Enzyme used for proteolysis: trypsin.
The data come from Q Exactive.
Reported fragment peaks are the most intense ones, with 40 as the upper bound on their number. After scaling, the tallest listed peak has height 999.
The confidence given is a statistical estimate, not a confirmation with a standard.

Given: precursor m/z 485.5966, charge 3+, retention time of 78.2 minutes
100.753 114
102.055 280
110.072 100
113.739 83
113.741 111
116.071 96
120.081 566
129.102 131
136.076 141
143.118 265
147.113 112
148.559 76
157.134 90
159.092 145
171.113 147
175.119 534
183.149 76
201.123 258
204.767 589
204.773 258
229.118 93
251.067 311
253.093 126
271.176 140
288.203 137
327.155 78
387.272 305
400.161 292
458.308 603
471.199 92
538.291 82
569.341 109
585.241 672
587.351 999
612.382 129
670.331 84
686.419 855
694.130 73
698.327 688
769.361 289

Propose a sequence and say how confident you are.
DHFANLAVEAVLR
Posterior probability: 0.99

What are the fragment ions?
102.055 = imm(E), 110.072 = imm(H), 120.081 = imm(F), 143.118 = internal AV-CO, 171.113 = internal AV, 175.119 = y1, 201.123 = internal VE-CO, 229.118 = internal VE, 253.093 = b2, 271.176 = y2-NH3, 288.203 = y2, 387.272 = y3, 400.161 = b3, 458.308 = y4, 471.199 = b4, 569.341 = y5-H2O, 585.241 = b5, 587.351 = y5, 670.331 = a6, 686.419 = y6, 698.327 = b6, 769.361 = b7

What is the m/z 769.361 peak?
At m/z 769.361: b7, corresponding to the first 7 residues (DHFANLA), charge 1+.

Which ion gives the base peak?
Ion: y5. m/z: 587.351. Corresponds to the last 5 residues (EAVLR), charge 1+.